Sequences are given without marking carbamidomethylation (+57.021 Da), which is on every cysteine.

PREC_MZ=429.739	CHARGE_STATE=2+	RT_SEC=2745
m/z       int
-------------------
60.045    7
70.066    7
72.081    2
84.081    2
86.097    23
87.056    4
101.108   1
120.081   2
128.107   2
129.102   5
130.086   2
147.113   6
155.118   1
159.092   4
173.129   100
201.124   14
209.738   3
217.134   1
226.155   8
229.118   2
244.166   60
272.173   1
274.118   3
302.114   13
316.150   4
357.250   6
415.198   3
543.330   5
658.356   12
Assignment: SLDWLPK
Posterior probability: 0.99
PTMs: none; Molecular formula: C41H63N9O11; Intensity explained: 95%; Cleavages seen: 5 of 6; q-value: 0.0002; Species: Synechocystis sp.; Neutral mass: 857.463 Da; Residues whose order the peaks leave open: S1-L2
Explained peaks:
60.045: a1
70.066: imm. P
84.081: imm. K-NH3
86.097: imm. L/I
101.108: imm. K
129.102: y1-H2O
130.086: y1-NH3
147.113: y1
159.092: imm. W
173.129: a2
201.124: b2
226.155: y2-H2O
229.118: internal-LD
244.166: y2
274.118: internal-DW-CO
302.114: internal-DW
316.150: b3
357.250: y3
415.198: internal-LDW
543.330: y4
658.356: y5

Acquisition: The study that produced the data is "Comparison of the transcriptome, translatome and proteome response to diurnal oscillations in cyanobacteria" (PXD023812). The biological source of the sample is Synechocystis sp. PCC 6803 substr. GT-I. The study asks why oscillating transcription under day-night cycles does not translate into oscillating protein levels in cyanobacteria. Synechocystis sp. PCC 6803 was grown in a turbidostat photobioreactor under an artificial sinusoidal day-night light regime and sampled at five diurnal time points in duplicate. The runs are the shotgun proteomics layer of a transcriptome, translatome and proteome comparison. Sample conditions: strain: PCC 6803 substrain GT-I; material: cells; medium: BG-11; setting: turbidostat photobioreactor, artificial day-night light regime, 7% CO2. Digestion of the proteins employed trypsin. Spectra from Q Exactive HF, fragmentation method HCD.